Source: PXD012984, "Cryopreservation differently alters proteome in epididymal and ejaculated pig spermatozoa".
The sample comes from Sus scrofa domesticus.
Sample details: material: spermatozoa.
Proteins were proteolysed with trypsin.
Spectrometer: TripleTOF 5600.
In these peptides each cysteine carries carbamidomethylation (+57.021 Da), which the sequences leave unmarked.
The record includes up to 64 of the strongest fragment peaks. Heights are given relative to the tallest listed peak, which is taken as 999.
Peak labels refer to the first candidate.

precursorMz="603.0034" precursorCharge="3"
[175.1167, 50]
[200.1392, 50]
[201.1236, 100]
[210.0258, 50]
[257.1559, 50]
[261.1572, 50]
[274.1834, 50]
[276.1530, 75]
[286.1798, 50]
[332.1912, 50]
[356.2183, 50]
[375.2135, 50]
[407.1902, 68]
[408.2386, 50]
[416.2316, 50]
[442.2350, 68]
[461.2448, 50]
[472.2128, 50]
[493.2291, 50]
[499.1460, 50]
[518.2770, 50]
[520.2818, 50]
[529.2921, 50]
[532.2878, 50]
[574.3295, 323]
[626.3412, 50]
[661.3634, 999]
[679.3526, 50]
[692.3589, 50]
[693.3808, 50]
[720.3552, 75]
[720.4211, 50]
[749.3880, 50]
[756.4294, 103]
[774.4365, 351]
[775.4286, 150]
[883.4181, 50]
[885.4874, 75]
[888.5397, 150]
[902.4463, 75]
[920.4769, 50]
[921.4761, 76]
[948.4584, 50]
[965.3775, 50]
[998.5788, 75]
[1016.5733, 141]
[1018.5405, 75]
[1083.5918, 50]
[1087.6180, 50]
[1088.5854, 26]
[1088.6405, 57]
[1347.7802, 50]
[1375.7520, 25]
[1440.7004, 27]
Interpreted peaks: {"175.1167": "y1+", "274.1834": "y2+", "574.3295": "y5+", "661.3634": "y6+", "774.4365": "y7+", "1016.5733": "y9+", "1087.6180": "y10+", "1347.7802": "y12+", "201.1236": "b2+", "920.4769": "b9+", "257.1559": "y2-NH3+", "756.4294": "y7-H2O+", "998.5788": "y9-H2O+", "442.2350": "b5-H2O+", "902.4463": "b9-H2O+", "356.2183": "ELL internal", "407.1902": "STAF internal"}
Rank 1: VTSTAFLAELLSSNVVR - very strong
Molecular formula: C80H135N21O26
Error: -0.2 ppm
Share of listed intensity explained: 56%
Cleavages seen: 10 of 16